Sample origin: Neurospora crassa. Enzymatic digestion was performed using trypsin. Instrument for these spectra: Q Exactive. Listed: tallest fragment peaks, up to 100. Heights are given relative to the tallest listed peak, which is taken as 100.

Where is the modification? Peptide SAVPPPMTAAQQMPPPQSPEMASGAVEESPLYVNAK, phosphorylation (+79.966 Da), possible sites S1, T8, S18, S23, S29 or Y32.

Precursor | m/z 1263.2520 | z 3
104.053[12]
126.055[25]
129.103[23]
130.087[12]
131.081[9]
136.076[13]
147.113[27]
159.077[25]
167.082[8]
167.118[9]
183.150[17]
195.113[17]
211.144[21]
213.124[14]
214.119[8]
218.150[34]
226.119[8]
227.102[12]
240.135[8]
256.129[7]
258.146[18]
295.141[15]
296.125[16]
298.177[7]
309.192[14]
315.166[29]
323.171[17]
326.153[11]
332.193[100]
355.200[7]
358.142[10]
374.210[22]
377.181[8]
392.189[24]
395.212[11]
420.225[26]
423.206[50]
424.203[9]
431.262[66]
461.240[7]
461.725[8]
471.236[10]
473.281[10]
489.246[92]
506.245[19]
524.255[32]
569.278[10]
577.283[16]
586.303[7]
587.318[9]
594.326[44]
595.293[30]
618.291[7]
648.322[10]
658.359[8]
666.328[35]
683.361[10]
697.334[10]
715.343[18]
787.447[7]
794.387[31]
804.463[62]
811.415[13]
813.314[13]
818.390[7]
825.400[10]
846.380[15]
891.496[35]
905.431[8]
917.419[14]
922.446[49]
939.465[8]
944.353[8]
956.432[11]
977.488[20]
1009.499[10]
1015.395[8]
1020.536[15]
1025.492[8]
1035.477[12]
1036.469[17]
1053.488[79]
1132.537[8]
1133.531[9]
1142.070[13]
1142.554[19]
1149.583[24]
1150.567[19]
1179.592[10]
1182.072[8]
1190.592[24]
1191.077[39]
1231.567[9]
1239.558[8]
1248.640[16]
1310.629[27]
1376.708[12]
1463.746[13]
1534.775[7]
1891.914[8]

The site turns out to be S18: SAVPPPMTAAQQMPPPQS(ph)PEMASGAVEESPLYVNAK. It is S18, and not S23, that fits y14 at 1463.746, y15 at 1534.775 and y18 at 1891.914. Supporting ion data: b12 at 1179.592, y23++ at 1239.558 and b13 at 1310.629. Fit: S18, not T8. Ion evidence (y8 at 891.496, y10 at 1149.583 and y11 at 1248.640) fits S18, not S29.

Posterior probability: 99%
Fragment ions: imm(M) = 104.053, y1-H2O = 129.103, y1-NH3 = 130.087, a2 = 131.081, imm(Y) = 136.076, y1 = 147.113, b2 = 159.077, y2 = 218.150, b3-H2O = 240.135, b3 = 258.146, int(SPL) = 298.177, y3-NH3 = 315.166, int(PPQ) = 323.171, int(PPM) = 326.153, y3 = 332.193, b4 = 355.200, int(PEM) = 358.142, int(PLY) = 374.210, int(YVN) = 377.181, int(PPPQ) = 420.225, int(PPPM) = 423.206, y4 = 431.262, int(SPLY) = 461.240, int(PPPMT) = 524.255, int(PPMTAA) = 569.278, int(PLYVN) = 587.318, y5 = 594.326, int(PPPMTA) = 595.293, int(PLYVNA) = 658.359, y7 = 804.463, y8 = 891.496, y9 = 1020.536, y10 = 1149.583, b12 = 1179.592, y23-H3PO4++ = 1190.592, y23++ = 1239.558, y11 = 1248.640, b13 = 1310.629, y13 = 1376.708, y14 = 1463.746, y15 = 1534.775, y18 = 1891.914